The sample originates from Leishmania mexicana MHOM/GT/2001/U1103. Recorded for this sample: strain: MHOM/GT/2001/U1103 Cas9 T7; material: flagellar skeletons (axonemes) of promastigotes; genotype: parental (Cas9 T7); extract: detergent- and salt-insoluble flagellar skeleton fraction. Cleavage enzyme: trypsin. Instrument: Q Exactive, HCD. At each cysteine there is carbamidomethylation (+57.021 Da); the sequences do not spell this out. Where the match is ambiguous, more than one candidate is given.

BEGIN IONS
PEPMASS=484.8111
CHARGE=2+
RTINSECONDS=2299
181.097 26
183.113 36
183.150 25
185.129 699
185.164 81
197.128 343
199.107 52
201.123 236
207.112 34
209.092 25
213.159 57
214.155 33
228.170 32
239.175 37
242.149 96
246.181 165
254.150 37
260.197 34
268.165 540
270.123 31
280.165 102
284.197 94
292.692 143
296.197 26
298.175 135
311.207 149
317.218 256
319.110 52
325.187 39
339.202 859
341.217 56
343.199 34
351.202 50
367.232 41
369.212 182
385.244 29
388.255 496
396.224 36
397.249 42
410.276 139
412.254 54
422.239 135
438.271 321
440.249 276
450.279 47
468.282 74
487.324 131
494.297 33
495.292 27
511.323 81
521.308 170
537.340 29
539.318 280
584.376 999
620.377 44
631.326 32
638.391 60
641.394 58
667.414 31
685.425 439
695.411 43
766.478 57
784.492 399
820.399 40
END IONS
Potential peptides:
- AIVTPVAAVK: very high
Chemical formula: C45H81N11O12; Calculated mass: 967.6066 Da; From protein: NTF2 domain-containing protein (LMXM_18_0300, E9ARG7); Location: 295-304; Species: Leishmania mexicana; Neutral mass: 967.608 Da; Order taken from the database: A1-I2, V9-K10
Explained peaks:
181.097,int(TP-H2O)
183.113,int(VT-H2O)
185.129,b2
185.164,int(IV-CO)
197.128,int(PV)
199.107,int(TP)
201.123,int(VT)
213.159,int(IV)
228.170,y2-H2O
242.149,int(VAA)
246.181,y2
268.165,int(PVA)
280.165,int(VTP-H2O)
284.197,b3
292.692,y6 2+
298.175,int(VTP)
317.218,y3
339.202,int(PVAA)
341.217,int(VAAV)
367.232,b4-H2O
369.212,int(TPVA)
385.244,b4
388.255,y4
438.271,int(PVAAV)
487.324,y5
584.376,y6
667.414,y7-H2O
685.425,y7
766.478,y8-H2O
784.492,y8